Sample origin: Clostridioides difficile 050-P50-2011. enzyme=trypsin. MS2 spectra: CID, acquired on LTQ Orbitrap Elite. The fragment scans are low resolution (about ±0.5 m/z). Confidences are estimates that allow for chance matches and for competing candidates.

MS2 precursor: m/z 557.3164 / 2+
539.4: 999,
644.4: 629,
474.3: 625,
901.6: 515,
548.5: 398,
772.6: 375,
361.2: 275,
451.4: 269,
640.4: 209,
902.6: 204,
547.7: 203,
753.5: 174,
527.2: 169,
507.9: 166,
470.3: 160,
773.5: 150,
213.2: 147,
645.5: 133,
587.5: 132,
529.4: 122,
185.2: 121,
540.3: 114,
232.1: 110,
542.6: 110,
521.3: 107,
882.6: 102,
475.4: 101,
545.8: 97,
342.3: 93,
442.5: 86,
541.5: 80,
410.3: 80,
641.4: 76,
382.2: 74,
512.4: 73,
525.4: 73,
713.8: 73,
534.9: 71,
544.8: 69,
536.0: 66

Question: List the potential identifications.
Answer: VLEQGIIEGR
Confidence: 0.99
Next best: -

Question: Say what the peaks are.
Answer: 644.4 [y6], 474.3 [y4], 901.6 [y8], 548.5 [precursor-H2O 2+], 772.6 [y7], 361.2 [y3], 451.4 [y8 2+], 640.4 [b6], 902.6 [y8 M+1], 753.5 [b7], 527.2 [b5], 507.9 [y9 2+], 470.3 [b4], 773.5 [y7 M+1], 213.2 [b2], 645.5 [y6 M+1], 587.5 [y5], 185.2 [a2], 232.1 [y2], 882.6 [b8], 475.4 [y4 M+1], 342.3 [b3], 641.4 [b6 M+1]

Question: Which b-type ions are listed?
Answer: b2, b3, b4, b5, b6, b7 and b8.

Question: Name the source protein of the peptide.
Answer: Magnesium-transporting ATPase, P-type 1 (mgtA_1, A0AAX3GZ15), residues 679 to 688 (not unique: other genes encoding it, 1).

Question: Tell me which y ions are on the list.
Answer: y2, y3, y4, y5, y6, y7, y8 and y9.

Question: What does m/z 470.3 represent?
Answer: m/z 470.3 = b4; the first 4 residues (VLEQ), charge 1+.